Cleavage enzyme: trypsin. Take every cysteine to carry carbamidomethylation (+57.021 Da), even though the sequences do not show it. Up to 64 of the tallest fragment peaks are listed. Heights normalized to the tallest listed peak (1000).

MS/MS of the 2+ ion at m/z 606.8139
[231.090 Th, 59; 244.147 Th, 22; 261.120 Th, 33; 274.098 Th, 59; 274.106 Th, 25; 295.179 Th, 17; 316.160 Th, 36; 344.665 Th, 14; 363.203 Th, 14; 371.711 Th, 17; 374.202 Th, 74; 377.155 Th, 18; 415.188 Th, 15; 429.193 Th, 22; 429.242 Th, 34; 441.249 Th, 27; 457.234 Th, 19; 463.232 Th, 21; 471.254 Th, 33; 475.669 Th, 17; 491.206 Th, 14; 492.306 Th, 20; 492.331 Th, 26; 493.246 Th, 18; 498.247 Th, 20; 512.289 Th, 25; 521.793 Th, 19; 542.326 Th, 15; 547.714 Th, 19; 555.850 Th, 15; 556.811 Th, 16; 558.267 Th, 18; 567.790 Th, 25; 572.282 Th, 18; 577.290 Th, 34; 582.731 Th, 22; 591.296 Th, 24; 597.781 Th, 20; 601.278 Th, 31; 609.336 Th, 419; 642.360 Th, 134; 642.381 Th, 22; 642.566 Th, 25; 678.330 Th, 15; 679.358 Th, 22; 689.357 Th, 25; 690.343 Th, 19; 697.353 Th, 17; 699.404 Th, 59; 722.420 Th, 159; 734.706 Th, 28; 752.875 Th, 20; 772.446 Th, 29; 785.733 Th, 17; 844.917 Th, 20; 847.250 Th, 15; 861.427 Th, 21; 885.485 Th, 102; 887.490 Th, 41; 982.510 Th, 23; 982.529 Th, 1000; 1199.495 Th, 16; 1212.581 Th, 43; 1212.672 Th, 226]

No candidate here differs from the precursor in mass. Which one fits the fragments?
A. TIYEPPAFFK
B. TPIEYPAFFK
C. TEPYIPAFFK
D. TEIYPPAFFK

C, namely TEPYIPAFFK.

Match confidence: 0.99
Peak labels: y8 (982.53), y5 (609.34), y6 (722.42), y7 (885.49), internal-PY (261.12), internal-PYIP (471.25), y3 (441.25), y4 (512.29), internal-PYIPAF (689.36), internal-PAFF (463.23), b4 (491.21)